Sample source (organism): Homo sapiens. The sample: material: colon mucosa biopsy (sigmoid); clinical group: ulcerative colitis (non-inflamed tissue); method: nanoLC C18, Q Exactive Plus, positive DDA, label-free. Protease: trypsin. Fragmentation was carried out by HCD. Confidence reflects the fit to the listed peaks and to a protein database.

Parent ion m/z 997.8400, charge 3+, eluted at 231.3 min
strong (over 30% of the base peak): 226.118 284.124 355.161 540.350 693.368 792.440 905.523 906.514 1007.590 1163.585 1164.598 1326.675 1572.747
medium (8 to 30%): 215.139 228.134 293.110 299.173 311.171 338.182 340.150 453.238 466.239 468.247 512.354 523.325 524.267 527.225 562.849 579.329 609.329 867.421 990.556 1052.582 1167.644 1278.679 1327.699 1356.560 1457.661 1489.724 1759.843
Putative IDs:
#1 KALNIPEQLPQWDMC[Carbamidomethyl]NFLVNLQYR selected as M+1, probability 90%
Formula: C135H208N36O37S2; Share of listed intensity explained: 65%; Backbone bonds with an ion: 11 of 23; Protein match: Lysosomal protective protein (CTSA, P10619); Residues: 348-371; Precursor neutral mass: 2990.498 Da (M+1 peak); Stretches of unproven order: K1-I5, P6-L9, P10-W12, D13-M14, C15-N16, Y23-R24
Fragment matches:
PQ internal: 226.118
LN internal: 228.134
ALN internal: 299.173
y2: 338.182
PEQ internal: 355.161
y3: 466.239
IPEQ internal: 468.247
a5: 512.354
b5-NH3: 523.325
PQWD internal: 527.225
b5: 540.350
y4: 579.329
y5: 693.368
y6: 792.440
y7: 905.523
b9-NH3: 990.556
b9: 1007.590
y8: 1052.582
y10: 1326.675
y12: 1572.747